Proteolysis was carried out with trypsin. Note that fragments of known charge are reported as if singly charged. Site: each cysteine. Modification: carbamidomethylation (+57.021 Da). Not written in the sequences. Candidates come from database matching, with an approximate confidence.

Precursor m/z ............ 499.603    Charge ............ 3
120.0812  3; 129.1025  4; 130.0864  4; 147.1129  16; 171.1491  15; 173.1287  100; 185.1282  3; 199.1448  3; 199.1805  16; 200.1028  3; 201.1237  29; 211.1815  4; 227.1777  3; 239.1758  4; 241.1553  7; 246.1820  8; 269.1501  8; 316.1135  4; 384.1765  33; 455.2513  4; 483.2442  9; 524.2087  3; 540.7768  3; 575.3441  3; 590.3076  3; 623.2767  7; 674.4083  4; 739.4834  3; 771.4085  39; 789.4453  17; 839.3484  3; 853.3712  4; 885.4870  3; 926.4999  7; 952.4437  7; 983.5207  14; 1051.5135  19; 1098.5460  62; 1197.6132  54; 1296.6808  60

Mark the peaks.
147.1129 (y1 +K) | 246.1820 (y2 +V) | 575.3441 (y5 +SEL) | 674.4083 (y6 +V) | 789.4453 (y7 +D) | 926.4999 (y8 +H) | 983.5207 (y9 +G) | 1098.5460 (y10 +D) | 1197.6132 (y11 +V) | 1296.6808 (y12 +V) | 201.1237 (b2 +SL) | 129.1025 (y1-H2O) | 130.0864 (y1-NH3) | 540.7768 (y10-H2O^2) | 590.3076 (y11-H2O^2) | 173.1287 (a2) | 171.1491 (int(VV-CO)) | 199.1448 (int(VV))

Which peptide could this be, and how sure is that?
SLVVDGHDVSELVK (99%)

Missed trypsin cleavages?
No missed sites.

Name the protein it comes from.
transketolase (LOC118277790, A0A9R0EQN3, Spodoptera frugiperda), residues 210 to 223; number of other genes with the same peptide: 3.